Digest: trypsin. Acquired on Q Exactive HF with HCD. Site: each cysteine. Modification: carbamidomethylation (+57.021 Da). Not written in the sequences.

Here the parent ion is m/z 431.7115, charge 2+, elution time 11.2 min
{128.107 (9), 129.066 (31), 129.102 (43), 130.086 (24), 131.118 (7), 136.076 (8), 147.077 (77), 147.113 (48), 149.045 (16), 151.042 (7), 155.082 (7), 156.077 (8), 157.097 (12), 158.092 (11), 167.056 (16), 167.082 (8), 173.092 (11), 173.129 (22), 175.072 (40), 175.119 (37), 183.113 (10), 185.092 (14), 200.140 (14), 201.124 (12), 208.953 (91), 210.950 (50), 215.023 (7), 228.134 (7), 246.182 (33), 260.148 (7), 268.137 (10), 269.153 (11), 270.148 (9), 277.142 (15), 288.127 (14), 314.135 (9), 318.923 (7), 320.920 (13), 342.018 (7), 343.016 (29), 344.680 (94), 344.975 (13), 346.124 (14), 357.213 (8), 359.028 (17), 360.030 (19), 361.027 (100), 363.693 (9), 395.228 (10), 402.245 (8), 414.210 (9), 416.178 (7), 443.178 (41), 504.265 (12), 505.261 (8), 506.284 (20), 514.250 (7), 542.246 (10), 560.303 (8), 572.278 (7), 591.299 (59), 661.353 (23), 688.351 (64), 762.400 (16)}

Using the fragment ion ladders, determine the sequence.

With m/z 431.7115 and charge 2+, the precursor has a neutral mass of 861.408 Da.

y series (read from the C-terminus; start 19.018, water plus a proton):
y1 147.113: +128.095 = K
y2 246.182: +99.069 = V
y4 504.265: +258.083 = maybe E + E
y5 591.299: +87.034 = S
y6 688.351: +97.052 = P
Last y -> MH+ (whole peptide): 174.06 = maybe S + S

Combined: [174.06]PS[258.083]VK. These steps give only the mass of each gap.

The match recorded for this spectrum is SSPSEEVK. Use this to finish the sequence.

The gap of 174.06 is SS, calculated 174.064.
The gap of 258.083 is EE, calculated 258.085.
Total: 861.408 Da calculated, 861.408 Da from the precursor.

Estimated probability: 98%
What each peak is:
y6++: 344.68
a2: 147.08
y6: 688.35
y5: 591.30
y1: 147.11
y1-H2O: 129.10
internal PSEE: 443.18
b2: 175.07
y2: 246.18
y1-NH3: 130.09
internal SEE: 346.12
y4: 504.27
internal PSEEV: 542.25
internal PSE: 314.14
y3-H2O: 357.21